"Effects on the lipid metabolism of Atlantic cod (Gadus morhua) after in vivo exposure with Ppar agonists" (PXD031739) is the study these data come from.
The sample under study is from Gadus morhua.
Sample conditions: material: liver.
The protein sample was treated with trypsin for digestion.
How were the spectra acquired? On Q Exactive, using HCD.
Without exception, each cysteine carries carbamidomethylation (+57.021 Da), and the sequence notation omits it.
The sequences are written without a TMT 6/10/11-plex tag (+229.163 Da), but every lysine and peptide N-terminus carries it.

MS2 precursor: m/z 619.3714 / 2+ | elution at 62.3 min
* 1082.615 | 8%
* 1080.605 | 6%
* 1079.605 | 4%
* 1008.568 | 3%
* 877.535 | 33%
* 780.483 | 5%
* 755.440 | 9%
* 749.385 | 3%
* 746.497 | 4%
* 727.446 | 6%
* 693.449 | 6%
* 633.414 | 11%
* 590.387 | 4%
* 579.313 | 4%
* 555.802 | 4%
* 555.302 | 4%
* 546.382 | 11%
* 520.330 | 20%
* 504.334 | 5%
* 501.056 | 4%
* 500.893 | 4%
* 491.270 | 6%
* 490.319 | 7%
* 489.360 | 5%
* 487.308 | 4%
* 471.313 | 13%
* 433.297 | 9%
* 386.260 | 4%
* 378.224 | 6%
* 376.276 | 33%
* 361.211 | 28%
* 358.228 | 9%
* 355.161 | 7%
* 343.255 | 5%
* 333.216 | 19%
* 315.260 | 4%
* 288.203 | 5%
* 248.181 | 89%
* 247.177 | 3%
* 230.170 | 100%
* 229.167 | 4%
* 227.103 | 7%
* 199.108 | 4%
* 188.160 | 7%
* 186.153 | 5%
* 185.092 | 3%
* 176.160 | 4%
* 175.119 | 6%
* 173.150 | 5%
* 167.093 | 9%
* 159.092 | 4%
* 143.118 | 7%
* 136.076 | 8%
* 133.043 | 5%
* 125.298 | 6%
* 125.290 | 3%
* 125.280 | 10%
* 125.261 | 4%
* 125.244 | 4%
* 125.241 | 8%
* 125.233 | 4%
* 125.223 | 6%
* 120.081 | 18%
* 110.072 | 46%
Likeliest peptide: MPSFGIK
Estimated probability: 99%
PTMs: only the fixed ones
Monoisotopic mass: 1236.7306 Da
Mass error: -1.9 ppm
Matched intensity: 37%
Bond coverage: 6 of 6
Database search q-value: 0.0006
Source protein: AHNAK nucleoprotein (A0A8C5BC92)
Annotated peaks:
* 1082.615 | 8% <?>
* 1080.605 | 6% <?>
* 1079.605 | 4% <?>
* 1008.568 | 3% <?>
* 877.535 | 33% <y(6)>
* 780.483 | 5% <y(5)>
* 755.440 | 9% <?>
* 749.385 | 3% <b(5)>
* 746.497 | 4% <?>
* 727.446 | 6% <?>
* 693.449 | 6% <y(4)>
* 633.414 | 11% <?>
* 590.387 | 4% <?>
* 579.313 | 4% <?>
* 555.802 | 4% <?>
* 555.302 | 4% <?>
* 546.382 | 11% <y(3)>
* 520.330 | 20% <?>
* 504.334 | 5% <?>
* 501.056 | 4% <?>
* 500.893 | 4% <?>
* 491.270 | 6% <?>
* 490.319 | 7% <?>
* 489.360 | 5% <y(2)>
* 487.308 | 4% <?>
* 471.313 | 13% <?>
* 433.297 | 9% <?>
* 386.260 | 4% <?>
* 378.224 | 6% <?>
* 376.276 | 33% <y(1)>
* 361.211 | 28% <b(1)>
* 358.228 | 9% <?>
* 355.161 | 7% <?>
* 343.255 | 5% <?>
* 333.216 | 19% <a(1)>
* 315.260 | 4% <?>
* 288.203 | 5% <?>
* 248.181 | 89% <?>
* 247.177 | 3% <?>
* 230.170 | 100% <cleaved tag>
* 229.167 | 4% <?>
* 227.103 | 7% <?>
* 199.108 | 4% <?>
* 188.160 | 7% <?>
* 186.153 | 5% <?>
* 185.092 | 3% <?>
* 176.160 | 4% <?>
* 175.119 | 6% <?>
* 173.150 | 5% <?>
* 167.093 | 9% <?>
* 159.092 | 4% <?>
* 143.118 | 7% <?>
* 136.076 | 8% <?>
* 133.043 | 5% <?>
* 125.298 | 6% <?>
* 125.290 | 3% <?>
* 125.280 | 10% <?>
* 125.261 | 4% <?>
* 125.244 | 4% <?>
* 125.241 | 8% <?>
* 125.233 | 4% <?>
* 125.223 | 6% <?>
* 120.081 | 18% <imm. F>
* 110.072 | 46% <?>